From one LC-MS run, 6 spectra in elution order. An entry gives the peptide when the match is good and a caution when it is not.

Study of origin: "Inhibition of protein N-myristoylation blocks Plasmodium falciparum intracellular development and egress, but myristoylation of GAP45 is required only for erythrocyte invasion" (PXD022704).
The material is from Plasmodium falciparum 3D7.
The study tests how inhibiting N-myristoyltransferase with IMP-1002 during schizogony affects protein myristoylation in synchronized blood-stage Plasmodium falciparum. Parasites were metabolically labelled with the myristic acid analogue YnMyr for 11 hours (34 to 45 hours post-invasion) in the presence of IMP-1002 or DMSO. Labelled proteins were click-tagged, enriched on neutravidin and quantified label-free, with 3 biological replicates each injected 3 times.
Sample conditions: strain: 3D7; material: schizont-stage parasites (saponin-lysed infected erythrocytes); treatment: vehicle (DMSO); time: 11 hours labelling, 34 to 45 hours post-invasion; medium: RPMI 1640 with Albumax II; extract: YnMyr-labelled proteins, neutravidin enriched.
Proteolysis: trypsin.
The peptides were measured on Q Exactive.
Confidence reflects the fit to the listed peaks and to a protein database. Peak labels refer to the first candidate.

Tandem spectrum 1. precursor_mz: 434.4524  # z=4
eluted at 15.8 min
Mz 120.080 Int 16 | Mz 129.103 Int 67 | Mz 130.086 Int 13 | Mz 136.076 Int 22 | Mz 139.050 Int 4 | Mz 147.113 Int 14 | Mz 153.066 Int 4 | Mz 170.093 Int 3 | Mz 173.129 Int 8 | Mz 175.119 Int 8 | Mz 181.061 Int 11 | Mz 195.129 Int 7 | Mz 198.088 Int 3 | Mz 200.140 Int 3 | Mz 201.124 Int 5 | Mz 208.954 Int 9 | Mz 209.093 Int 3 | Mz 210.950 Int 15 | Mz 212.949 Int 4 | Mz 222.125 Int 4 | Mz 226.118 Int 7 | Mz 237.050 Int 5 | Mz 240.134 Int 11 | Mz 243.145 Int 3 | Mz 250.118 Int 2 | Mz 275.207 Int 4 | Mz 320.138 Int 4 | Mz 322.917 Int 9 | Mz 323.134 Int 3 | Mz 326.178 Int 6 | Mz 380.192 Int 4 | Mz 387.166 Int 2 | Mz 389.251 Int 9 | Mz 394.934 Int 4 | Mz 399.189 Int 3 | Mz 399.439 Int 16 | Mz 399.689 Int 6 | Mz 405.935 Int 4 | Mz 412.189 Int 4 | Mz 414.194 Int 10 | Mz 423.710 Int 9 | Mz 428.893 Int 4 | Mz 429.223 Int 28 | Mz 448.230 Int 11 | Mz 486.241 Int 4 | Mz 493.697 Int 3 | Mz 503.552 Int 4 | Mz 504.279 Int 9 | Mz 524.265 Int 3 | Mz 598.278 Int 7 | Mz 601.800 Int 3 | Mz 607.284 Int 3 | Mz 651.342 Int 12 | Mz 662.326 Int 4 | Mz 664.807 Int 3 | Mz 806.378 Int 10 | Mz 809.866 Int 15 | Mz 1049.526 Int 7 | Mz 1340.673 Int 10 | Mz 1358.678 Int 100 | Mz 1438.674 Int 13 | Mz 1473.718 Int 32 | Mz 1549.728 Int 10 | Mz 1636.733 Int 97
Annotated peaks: 120.080 imm. F | 129.103 y1-H2O | 130.086 y1-NH3 | 147.113 y1 | 195.129 y3²⁺ | 198.088 b2-CH4SO | 275.207 y2 | 326.178 y5²⁺ | 389.251 y3 | 504.279 y4 | 601.800 y9²⁺ | 651.342 y5 | 1340.673 y11-H2O | 1358.678 y11 | 1473.718 y12
Best hit: NM[Oxidation]N[Deamidated]GVEREHFDNKK - 75% / N[Deamidated]M[Oxidation]NGVEREHFDNKK - 15%
Protein's organism: Plasmodium falciparum

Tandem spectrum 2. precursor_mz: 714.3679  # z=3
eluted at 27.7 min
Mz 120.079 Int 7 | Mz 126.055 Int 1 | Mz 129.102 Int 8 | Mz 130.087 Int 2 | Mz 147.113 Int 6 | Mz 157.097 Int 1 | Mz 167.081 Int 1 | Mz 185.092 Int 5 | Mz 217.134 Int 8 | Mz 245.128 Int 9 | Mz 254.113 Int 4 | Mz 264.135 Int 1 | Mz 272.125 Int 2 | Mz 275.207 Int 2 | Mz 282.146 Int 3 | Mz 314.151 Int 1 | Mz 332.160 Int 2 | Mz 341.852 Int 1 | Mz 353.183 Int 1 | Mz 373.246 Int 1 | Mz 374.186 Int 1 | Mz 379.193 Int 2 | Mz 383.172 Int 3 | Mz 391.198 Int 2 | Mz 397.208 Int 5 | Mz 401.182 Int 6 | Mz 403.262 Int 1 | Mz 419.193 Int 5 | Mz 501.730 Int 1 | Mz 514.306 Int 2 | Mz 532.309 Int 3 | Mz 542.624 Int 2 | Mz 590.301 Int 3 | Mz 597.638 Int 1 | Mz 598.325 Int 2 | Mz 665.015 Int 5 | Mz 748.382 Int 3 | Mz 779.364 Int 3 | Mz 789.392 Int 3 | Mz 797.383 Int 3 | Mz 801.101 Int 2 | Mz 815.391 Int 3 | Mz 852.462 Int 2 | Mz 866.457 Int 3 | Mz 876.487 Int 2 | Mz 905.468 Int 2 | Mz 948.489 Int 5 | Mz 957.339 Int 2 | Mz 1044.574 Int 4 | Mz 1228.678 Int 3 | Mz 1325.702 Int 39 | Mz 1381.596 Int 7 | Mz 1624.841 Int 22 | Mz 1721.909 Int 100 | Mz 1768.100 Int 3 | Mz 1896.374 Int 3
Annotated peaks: 120.079 imm. F | 129.102 y1-H2O | 130.087 y1-NH3 | 147.113 y1 | 157.097 int PS-CO | 167.081 int PS-H2O | 185.092 int PS | 217.134 a2 | 245.128 b2 | 254.113 int PSS-H2O | 264.135 int SPP-H2O | 272.125 int PSS | 275.207 y2 | 282.146 int SPP | 314.151 b3-H2O | 332.160 b3 | 353.183 int PSPA | 391.198 a4 | 397.208 int PPTT | 401.182 b4-H2O | 403.262 y3 | 419.193 b4 | 532.309 y4 | 665.015 y19³⁺ | 748.382 y6 | 797.383 b8-H2O | 815.391 b8 | 876.487 y7 | 948.489 y18²⁺ | 1044.574 y9 | 1325.702 y12 | 1624.841 y15 | 1721.909 y16
Best hit: FPSSPPTTPPSPAKTDEQKK selected as M+1 - 99%
Calculated monoisotopic mass: 2139.0848 Da | Intensity explained: 84% | Bonds covered: 13 of 19 | Protein's organism: Plasmodium falciparum

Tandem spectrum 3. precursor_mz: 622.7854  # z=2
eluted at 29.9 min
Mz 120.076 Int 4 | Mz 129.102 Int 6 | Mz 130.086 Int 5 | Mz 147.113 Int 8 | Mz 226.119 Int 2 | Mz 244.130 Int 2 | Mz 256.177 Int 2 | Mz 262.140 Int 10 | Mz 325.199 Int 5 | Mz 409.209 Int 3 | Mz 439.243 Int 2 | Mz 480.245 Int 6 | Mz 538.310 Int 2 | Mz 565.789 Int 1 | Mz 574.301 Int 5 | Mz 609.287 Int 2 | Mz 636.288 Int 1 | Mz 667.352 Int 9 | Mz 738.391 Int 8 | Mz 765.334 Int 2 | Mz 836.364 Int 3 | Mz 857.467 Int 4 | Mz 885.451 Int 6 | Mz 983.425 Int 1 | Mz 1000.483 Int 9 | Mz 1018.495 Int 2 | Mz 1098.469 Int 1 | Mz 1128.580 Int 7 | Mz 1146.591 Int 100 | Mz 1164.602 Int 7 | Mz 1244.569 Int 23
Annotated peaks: 129.102 y1-H2O | 130.086 y1-NH3 | 147.113 y1 | 244.130 y2-H2O | 256.177 b2 | 262.140 y2 | 325.199 b3-H3PO4 | 409.209 y3 | 439.243 b4-H3PO4 | 480.245 y4 | 538.310 b5-H3PO4 | 609.287 y5 | 636.288 b5 | 667.352 b6-H3PO4 | 738.391 b7-H3PO4 | 765.334 b6 | 836.364 b7 | 885.451 b8-H3PO4 | 983.425 b8 | 1000.483 b9-H3PO4 | 1098.469 b9 | 1244.569 precursor
Best hit: RVS[Phospho]NVEAFDK - 99%
Calculated monoisotopic mass: 1243.5598 Da | Intensity explained: 47% | Bonds covered: 6 of 9 | Protein's organism: Plasmodium falciparum

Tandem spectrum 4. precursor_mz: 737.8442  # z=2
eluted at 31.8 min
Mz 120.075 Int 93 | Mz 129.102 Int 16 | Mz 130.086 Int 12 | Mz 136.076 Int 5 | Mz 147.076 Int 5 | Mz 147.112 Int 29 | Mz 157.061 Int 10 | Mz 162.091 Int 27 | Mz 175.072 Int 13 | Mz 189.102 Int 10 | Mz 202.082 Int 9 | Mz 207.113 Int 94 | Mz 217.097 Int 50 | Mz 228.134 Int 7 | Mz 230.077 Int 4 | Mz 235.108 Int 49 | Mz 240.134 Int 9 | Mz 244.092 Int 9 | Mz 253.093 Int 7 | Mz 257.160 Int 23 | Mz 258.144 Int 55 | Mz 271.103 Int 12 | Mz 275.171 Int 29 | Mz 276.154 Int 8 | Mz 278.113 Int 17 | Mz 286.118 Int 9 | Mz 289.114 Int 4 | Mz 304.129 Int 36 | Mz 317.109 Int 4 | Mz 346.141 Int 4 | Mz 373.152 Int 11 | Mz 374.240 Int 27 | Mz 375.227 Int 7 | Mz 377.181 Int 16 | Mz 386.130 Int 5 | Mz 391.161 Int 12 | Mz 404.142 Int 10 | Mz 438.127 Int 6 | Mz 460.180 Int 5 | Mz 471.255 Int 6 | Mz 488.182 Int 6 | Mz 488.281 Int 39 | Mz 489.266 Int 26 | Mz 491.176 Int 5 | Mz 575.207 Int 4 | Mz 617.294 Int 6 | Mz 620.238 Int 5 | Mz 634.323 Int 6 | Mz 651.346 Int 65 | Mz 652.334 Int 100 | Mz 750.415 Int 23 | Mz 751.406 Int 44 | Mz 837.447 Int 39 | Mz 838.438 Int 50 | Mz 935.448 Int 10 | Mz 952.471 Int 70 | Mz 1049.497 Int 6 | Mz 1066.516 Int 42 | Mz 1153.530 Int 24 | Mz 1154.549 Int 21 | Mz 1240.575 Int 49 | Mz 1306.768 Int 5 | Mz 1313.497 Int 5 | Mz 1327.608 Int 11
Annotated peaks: 129.102 y1-H2O | 130.086 y1-NH3 | 136.076 imm. Y | 147.076 int SS-CO | 147.112 y1 | 157.061 int SS-H2O | 175.072 int SS | 202.082 int SN | 207.113 a2 | 217.097 b2-H2O | 228.134 int VQ | 230.077 int NN[Deamidated] | 235.108 b2 | 257.160 y2-H2O | 258.144 y2-NH3 | 271.103 int SSN-H2O | 275.171 y2 | 278.113 int YN | 289.114 int SSN | 304.129 b3-H2O | 317.109 int SNN[Deamidated] | 374.240 y3 | 377.181 int VYN | 391.161 b4-H2O | 404.142 int SSNN[Deamidated] | 471.255 y4-NH3 | 488.281 y4 | 634.323 y5-NH3 | 651.346 y5 | 750.415 y6 | 837.447 y7 | 935.448 y8-NH3 | 952.471 y8 | 1049.497 y9-NH3 | 1066.516 y9 | 1240.575 y11 | 1327.608 y12
Best hit: FSSSNN[Deamidated]SVYNVQK - 90%
Calculated monoisotopic mass: 1473.6736 Da | Intensity explained: 64% | Bonds covered: 11 of 12 | Protein's organism: Plasmodium falciparum

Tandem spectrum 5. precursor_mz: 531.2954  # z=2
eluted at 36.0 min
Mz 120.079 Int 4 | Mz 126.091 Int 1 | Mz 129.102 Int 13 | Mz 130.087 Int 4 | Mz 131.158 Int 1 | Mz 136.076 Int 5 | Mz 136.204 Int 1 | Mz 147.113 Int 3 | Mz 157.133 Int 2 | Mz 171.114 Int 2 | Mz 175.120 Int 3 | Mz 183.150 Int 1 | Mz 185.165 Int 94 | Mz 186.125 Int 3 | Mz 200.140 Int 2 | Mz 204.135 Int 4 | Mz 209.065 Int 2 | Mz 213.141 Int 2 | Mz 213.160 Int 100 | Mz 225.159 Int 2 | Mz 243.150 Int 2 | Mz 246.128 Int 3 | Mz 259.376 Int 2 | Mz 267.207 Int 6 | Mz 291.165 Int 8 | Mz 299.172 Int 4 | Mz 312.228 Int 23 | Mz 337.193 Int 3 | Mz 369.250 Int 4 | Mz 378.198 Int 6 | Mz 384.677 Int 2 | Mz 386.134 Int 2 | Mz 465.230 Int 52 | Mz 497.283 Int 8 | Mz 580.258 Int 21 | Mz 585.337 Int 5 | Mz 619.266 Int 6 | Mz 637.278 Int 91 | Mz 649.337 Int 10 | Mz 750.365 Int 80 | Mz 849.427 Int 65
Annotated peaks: 129.102 y1-H2O | 130.087 y1-NH3 | 147.113 y1 | 171.114 int IG | 185.165 a2 | 186.125 y2-H2O | 204.135 y2 | 213.160 b2 | 291.165 y3 | 312.228 b3 | 378.198 y4 | 465.230 y5 | 580.258 y6 | 619.266 y7-H2O | 637.278 y7 | 750.365 y8 | 849.427 y9
Best hit: VLVIGN[Deamidated]SSSGK - 99%
Calculated monoisotopic mass: 1060.5764 Da | Intensity explained: 88% | Bonds covered: 9 of 10 | Protein's organism: Plasmodium falciparum

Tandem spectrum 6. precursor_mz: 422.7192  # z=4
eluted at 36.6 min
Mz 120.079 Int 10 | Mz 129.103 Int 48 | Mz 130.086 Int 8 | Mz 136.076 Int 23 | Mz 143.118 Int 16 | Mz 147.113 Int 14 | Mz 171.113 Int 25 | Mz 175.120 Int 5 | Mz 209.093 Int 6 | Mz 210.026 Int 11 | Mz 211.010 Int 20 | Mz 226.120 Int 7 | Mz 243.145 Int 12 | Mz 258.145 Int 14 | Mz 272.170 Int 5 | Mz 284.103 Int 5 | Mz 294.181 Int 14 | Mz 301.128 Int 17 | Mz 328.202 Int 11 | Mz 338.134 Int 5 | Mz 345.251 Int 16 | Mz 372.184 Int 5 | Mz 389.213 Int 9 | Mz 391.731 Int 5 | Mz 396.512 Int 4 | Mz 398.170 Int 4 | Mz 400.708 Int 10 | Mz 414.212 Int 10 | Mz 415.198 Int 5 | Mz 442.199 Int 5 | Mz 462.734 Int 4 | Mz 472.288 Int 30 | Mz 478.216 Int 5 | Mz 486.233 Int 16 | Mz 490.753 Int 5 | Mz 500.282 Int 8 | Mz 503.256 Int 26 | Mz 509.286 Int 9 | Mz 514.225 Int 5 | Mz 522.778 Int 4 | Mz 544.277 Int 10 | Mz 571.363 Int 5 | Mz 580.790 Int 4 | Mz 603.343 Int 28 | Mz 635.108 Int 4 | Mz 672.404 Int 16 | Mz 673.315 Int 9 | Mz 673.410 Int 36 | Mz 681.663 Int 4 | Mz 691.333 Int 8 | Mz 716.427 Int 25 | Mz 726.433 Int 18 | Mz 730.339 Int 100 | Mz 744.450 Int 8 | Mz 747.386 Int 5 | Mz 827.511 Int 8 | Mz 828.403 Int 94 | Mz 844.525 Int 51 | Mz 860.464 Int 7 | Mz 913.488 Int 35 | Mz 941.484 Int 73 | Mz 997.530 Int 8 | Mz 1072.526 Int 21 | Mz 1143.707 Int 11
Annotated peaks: 129.103 y1-H2O | 130.086 y1-NH3 | 136.076 imm. Y | 147.113 y1 | 226.120 b2-NH3 | 243.145 b2 | 258.145 y2-NH3 | 372.184 y3-NH3 | 389.213 y3 | 398.170 b4-NH3 | 414.212 int IYH | 415.198 b4 | 462.734 b8-NH3²⁺ | 486.233 y4-NH3 | 490.753 y8-NH3²⁺ | 503.256 y4 | 580.790 y9²⁺ | 691.333 b6 | 747.386 y6 | 828.403 b7 | 860.464 y7 | 913.488 a8 | 941.484 b8 | 997.530 y8 | 1072.526 b9
Best hit: NKN[Deamidated]GIYHLMINNQK - 95%
Calculated monoisotopic mass: 1686.8512 Da | Intensity explained: 44% | Bonds covered: 10 of 13 | Protein's organism: Plasmodium falciparum